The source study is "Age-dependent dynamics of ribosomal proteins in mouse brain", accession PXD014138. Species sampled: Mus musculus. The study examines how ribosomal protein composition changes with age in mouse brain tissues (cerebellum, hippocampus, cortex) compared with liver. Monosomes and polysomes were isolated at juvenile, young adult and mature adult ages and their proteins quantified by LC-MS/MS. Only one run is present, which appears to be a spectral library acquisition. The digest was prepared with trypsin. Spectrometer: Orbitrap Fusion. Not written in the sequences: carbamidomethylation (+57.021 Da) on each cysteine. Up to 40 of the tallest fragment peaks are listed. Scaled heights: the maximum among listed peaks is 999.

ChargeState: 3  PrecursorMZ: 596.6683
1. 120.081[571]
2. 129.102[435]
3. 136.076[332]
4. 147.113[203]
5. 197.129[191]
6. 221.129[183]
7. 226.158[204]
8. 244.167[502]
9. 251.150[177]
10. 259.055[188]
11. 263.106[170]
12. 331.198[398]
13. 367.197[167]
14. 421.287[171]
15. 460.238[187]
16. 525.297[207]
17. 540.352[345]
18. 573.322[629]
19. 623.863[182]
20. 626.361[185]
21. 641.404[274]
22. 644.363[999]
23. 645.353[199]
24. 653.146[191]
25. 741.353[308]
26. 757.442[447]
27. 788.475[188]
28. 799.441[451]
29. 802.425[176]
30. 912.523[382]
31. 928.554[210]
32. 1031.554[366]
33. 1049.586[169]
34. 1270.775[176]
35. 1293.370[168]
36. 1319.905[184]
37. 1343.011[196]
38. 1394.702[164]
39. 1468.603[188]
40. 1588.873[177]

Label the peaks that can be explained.
y1 +K 147.113
y2 +P 244.167
y3 +S 331.198
y4 +E 460.238
y5 +L 573.322
y6 +A 644.363
y7 +L 757.442
b6 540.352
b7 +T 641.404
b8 +F 788.475
b10 +DQ 1031.554
y1-H2O 129.102
y2-H2O 226.158
y6-H2O 626.361
int FD 263.106
immonium F 120.081

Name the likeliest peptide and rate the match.
AGGKILTFDQLALESPK
How sure: 0.99

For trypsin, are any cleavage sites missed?
The chain stayed uncut after K4, which makes 1.

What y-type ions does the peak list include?
y1, y2, y3, y4, y5, y6 and y7.

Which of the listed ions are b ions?
b6, b7, b8 and b10.